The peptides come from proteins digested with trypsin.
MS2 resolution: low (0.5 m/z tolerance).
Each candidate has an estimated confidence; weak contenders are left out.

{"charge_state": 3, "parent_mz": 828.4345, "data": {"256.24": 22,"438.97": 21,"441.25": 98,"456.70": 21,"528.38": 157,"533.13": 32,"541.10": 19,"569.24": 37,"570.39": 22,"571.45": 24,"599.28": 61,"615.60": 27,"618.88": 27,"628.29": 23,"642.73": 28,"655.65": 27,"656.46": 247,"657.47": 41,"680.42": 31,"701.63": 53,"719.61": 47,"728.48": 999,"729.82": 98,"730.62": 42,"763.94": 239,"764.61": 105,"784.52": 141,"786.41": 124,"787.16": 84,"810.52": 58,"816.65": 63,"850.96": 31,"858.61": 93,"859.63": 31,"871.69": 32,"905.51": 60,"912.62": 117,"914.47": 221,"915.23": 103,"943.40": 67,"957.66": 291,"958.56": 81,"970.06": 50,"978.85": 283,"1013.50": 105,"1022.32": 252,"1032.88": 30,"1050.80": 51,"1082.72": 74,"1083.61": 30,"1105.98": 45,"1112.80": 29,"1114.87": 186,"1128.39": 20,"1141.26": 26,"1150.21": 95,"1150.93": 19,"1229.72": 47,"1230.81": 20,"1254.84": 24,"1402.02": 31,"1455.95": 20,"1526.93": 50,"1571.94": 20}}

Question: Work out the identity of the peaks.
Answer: {"256.24": "y2", "441.25": "y4", "528.38": "y5", "571.45": "b11²⁺", "599.28": "y6", "628.29": "b12²⁺", "656.46": "y7", "657.47": "y7+i", "701.63": "b13²⁺", "729.82": "b14²⁺", "763.94": "y15²⁺", "784.52": "y8", "786.41": "b15²⁺", "858.61": "b8", "859.63": "b8+i", "912.62": "y9", "914.47": "b17²⁺", "943.40": "b18²⁺", "957.66": "b9", "958.56": "b9+i", "978.85": "b19²⁺", "1013.50": "b20-H2O²⁺ or b20-NH3²⁺", "1022.32": "b20²⁺", "1050.80": "b21²⁺", "1082.72": "y11", "1083.61": "y11+i", "1114.87": "b22²⁺", "1141.26": "b23-H2O²⁺", "1150.21": "b23²⁺ or y23-H2O²⁺", "1229.72": "y12", "1230.81": "y12+i", "1254.84": "b12", "1402.02": "b13", "1526.93": "y15", "1571.94": "b15"}

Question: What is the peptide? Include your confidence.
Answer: R(+10.01)TFVEGSAVPSLFGIQQGASGQAR(+10.01)
Certainty: 99%

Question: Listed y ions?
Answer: y2, y4, y5, y6, y7, y8, y9, y11, y12 and y15.

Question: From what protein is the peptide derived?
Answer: Ketol-acid reductoisomerase (NADP(+)) (ilvC, A6QIQ2), residues 138 to 161.

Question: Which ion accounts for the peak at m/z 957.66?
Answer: Assignment for m/z 957.66: b9, i.e. the first 9 residues (RTFVEGSAV), charge 1+.

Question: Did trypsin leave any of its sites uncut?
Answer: None were missed.